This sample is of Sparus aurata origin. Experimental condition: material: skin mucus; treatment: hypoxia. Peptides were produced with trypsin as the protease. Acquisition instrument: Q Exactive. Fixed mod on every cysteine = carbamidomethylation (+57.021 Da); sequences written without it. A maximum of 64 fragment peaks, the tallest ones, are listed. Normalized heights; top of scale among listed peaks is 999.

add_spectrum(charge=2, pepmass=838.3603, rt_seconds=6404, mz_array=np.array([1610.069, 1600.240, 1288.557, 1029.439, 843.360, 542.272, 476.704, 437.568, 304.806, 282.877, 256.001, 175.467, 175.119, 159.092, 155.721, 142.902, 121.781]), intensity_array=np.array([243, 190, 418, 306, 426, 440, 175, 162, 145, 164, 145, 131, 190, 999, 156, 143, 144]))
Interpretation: NSWGTTWGEDGYFR (confidence 90%)
PTMs: none | Calculated monoisotopic mass: 1674.7063 Da | Explained intensity: 61% | Cleavages seen: 5 of 13 | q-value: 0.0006 | Protein's organism: Sparus aurata | Observed mass: 1674.706 Da
Ions assigned:
175.12	y1
542.27	y4
843.36	y7
1029.44	y8
1288.56	y11
159.09	W immonium